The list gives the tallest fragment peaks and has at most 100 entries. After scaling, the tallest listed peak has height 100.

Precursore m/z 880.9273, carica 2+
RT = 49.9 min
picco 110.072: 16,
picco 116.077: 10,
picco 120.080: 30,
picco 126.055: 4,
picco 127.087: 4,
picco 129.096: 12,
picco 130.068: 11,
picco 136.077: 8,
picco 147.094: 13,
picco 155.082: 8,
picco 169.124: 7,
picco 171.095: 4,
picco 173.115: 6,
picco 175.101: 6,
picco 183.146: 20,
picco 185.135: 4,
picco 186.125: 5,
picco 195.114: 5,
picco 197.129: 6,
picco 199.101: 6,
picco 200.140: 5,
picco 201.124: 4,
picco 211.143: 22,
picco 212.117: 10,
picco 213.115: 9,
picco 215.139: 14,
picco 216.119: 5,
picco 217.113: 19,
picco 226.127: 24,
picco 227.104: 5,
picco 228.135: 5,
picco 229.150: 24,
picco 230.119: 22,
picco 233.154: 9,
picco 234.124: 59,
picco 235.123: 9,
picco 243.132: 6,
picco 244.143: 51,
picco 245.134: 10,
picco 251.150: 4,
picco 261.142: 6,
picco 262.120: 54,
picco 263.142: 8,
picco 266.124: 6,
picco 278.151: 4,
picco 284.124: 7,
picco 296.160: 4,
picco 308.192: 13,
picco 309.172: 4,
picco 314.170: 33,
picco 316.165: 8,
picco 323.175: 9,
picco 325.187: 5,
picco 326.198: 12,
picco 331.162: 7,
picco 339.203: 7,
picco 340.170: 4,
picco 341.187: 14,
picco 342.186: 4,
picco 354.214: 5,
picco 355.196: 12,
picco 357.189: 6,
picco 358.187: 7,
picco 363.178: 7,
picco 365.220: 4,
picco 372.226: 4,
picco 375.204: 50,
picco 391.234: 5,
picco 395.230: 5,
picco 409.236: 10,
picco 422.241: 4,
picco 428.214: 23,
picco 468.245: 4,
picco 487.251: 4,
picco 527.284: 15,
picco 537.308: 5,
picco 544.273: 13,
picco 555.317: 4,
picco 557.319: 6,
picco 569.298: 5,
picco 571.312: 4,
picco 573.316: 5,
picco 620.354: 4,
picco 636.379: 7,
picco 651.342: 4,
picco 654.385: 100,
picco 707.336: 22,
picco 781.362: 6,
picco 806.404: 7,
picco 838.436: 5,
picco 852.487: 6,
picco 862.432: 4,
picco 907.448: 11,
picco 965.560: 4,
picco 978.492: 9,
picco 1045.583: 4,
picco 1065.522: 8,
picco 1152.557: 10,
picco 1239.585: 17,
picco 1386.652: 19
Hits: {"NFIFSSSATVYGDQPK": 0.99}
Modifications: none
Chemical formula: C80H117N19O26
Mass error: -0.9 ppm
Share of listed intensity explained: 30%
Bonds covered: 12 of 15
Protein's organism: Escherichia coli
Explained peaks: 120.080 is imm. F | 136.077 is imm. Y | 234.124 is a2 | 262.120 is b2 | 354.214 is y3-H2O | 355.196 is y3-NH3 | 357.189 is b3-H2O | 372.226 is y3 | 375.204 is b3 | 487.251 is y4 | 544.273 is y5 | 707.336 is y6 | 806.404 is y7 | 907.448 is y8 | 978.492 is y9 | 1065.522 is y10 | 1152.557 is y11 | 1239.585 is y12 | 1386.652 is y13

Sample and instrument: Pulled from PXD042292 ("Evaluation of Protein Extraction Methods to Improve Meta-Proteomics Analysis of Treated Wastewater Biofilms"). The study compares protein extraction methods for metaproteomics of reclaimed water biofilms. Six methods (B-PER, RIPA, PreOmics, SDS, AllPrep, Urea) were tested on a mixed culture of four bacteria, and the best four were then applied to non-chlorinated and chlorinated treated wastewater effluent biofilms. The sample was digested using trypsin. The mass spectrometer was Q Exactive HF.